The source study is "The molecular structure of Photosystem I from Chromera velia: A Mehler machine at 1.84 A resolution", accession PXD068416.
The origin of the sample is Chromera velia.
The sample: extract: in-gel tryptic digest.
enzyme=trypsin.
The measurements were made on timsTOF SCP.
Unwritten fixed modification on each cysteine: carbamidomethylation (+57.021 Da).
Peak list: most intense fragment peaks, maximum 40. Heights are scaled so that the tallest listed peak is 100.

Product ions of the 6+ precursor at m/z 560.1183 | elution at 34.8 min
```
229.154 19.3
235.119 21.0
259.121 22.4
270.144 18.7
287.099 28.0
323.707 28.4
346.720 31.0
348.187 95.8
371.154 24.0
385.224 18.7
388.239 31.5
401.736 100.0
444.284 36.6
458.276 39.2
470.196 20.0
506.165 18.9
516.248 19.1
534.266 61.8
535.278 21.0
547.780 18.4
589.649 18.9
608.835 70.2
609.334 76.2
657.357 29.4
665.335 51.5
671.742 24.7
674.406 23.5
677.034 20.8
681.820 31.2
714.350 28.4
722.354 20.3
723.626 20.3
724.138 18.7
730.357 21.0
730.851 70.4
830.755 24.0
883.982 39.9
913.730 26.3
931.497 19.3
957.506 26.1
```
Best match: IRPVAHQIWDPHFGDALSRIYSDFWSNK, 0.90
Calculated mass: 3354.6687 Da; Precursor error: -0.8 ppm; Matched intensity: 40%; Bonds covered: 7 of 27; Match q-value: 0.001; Precursor neutral mass: 3354.666 Da; Order taken from the database: I1-H6, W9-D10, H12-F24, S26-K28
Peak labels:
```
229.154 19.3 (?)
235.119 21.0 (?)
259.121 22.4 (y4-NH3++)
270.144 18.7 (?)
287.099 28.0 (?)
323.707 28.4 (?)
346.720 31.0 (?)
348.187 95.8 (y3)
371.154 24.0 (?)
385.224 18.7 (?)
388.239 31.5 (?)
401.736 100.0 (b7++)
444.284 36.6 (?)
458.276 39.2 (b8++)
470.196 20.0 (?)
506.165 18.9 (?)
516.248 19.1 (y4-H2O)
534.266 61.8 (y4)
535.278 21.0 (?)
547.780 18.4 (?)
589.649 18.9 (?)
608.835 70.2 (b10++)
609.334 76.2 (b10++ M+1)
657.357 29.4 (b11++)
665.335 51.5 (?)
671.742 24.7 (?)
674.406 23.5 (b6)
677.034 20.8 (?)
681.820 31.2 (?)
714.350 28.4 (?)
722.354 20.3 (?)
723.626 20.3 (?)
724.138 18.7 (?)
730.357 21.0 (?)
730.851 70.4 (?)
830.755 24.0 (?)
883.982 39.9 (?)
913.730 26.3 (?)
931.497 19.3 (?)
957.506 26.1 (?)
```